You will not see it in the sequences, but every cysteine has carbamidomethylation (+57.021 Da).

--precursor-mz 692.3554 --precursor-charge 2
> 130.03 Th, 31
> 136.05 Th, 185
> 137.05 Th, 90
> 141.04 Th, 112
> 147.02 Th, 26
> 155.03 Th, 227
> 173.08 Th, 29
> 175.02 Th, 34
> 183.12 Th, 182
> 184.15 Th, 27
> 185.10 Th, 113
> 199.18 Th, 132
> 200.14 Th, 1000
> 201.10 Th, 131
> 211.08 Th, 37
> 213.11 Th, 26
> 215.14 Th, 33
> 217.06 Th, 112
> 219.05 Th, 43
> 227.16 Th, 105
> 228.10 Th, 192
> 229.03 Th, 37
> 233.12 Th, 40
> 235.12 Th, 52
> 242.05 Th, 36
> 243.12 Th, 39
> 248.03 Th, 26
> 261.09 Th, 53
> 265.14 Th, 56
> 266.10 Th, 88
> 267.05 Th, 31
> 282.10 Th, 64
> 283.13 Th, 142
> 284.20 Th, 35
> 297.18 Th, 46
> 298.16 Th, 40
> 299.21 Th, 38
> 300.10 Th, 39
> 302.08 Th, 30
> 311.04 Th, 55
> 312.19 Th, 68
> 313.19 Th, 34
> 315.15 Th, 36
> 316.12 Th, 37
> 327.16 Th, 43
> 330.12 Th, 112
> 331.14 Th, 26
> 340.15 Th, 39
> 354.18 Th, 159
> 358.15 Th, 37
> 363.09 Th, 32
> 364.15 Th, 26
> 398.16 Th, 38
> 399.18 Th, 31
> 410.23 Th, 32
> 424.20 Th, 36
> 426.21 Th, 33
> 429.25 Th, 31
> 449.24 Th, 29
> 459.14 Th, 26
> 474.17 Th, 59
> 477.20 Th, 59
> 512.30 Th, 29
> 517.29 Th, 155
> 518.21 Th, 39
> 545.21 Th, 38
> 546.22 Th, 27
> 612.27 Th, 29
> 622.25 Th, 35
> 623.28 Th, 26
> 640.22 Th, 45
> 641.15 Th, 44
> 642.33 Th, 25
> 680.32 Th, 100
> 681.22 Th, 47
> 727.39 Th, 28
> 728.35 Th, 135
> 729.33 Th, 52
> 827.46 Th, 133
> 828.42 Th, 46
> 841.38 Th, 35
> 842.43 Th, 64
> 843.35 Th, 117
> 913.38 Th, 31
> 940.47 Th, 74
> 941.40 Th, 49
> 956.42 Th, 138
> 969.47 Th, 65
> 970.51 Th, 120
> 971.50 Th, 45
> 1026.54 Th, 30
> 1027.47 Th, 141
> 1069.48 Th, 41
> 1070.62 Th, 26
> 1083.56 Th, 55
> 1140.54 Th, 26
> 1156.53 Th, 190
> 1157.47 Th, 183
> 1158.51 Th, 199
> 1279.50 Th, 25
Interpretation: NISELFYYAQK[Label:13C(6)15N(2)] - high, 99%
Mods: a heavy SILAC label on K11; Monoisotopic mass: 1382.6962 Da; Precursor error: +0.1 ppm; Intensity explained: 42%; Observed mass: 1382.696 Da; Order not fixed by the main ion series: N1-I2
Peak annotations:
136.05 → imm. Y
155.03 → y1
200.14 → a2
211.08 → b2-NH3
228.10 → b2
265.14 → y2-H2O
266.10 → y2-NH3
283.13 → y2
297.18 → b3-H2O
315.15 → b3
354.18 → y3
426.21 → b4-H2O
517.29 → y4
518.21 → y4 iso1
680.32 → y5
681.22 → y5 iso1
827.46 → y6
828.42 → y6 iso1
940.47 → y7
941.40 → y7 iso1
1069.48 → y8
1070.62 → y8 iso1
1083.56 → b9-H2O
1156.53 → y9

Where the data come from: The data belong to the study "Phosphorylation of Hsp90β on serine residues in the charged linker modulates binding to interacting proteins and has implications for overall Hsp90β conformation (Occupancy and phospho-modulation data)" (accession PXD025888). Source species: Homo sapiens. The peptides were measured on Orbitrap Fusion. Expect fragment mass errors of up to 0.5 m/z.